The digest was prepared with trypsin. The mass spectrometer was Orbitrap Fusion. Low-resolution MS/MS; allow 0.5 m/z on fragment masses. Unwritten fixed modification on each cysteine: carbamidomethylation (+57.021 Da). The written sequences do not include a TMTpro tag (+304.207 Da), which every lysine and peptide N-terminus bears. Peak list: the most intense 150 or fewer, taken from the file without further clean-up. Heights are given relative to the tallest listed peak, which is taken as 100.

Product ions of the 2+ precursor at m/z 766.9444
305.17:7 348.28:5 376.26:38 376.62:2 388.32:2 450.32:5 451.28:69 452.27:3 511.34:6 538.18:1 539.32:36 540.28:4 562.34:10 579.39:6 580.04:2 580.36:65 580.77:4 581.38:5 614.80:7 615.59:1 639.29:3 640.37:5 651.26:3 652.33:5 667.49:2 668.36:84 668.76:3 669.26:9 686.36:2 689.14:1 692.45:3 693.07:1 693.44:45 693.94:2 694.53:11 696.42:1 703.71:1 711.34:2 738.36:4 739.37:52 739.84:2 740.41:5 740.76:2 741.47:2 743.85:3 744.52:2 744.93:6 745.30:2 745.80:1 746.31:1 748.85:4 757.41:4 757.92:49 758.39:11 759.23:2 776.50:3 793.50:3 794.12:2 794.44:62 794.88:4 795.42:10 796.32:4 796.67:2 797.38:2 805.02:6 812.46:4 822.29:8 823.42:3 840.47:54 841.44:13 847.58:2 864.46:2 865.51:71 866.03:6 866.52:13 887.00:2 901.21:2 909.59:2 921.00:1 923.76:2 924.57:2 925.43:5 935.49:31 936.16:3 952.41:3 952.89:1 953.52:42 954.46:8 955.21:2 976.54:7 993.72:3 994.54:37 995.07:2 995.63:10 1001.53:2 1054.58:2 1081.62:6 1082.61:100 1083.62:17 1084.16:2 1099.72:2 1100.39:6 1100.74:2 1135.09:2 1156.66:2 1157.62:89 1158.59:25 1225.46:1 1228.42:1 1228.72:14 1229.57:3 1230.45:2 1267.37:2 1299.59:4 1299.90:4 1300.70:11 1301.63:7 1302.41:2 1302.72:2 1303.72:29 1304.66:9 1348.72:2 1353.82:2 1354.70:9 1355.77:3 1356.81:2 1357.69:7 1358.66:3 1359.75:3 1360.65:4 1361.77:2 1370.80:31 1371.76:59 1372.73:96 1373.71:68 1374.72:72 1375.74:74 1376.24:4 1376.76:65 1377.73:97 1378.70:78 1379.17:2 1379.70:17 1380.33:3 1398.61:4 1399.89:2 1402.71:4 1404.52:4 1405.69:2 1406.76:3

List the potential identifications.
AYEATLEK (99%)

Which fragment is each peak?
- b7, 1082.61
- y7, 1157.62
- b3, 668.36
- y5, 865.51
- y1, 451.28
- y2, 580.36
- y4, 794.44
- b5, 840.47
- b4, 739.37
- prec-H2O++, 757.92
- y3, 693.44
- b6, 953.52
- b1, 376.26
- y6, 994.54
- b2, 539.32
- b6-H2O, 935.49
- y7 iso1, 1158.59
- b7 iso1, 1083.62
- b5 iso1, 841.44
- y2-H2O, 562.34
- b5-H2O, 822.29
- b6 iso1, 954.46
- y6-H2O, 976.54
- a2, 511.34
- a1, 348.28
- a3, 640.37
- a5, 812.46
- b2 iso1, 540.28
- y1 iso1, 452.27
- y4-H2O, 776.50
- b5-H2O iso1, 823.42
- a4, 711.34
- a7, 1054.58

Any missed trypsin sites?
Missed sites: 0.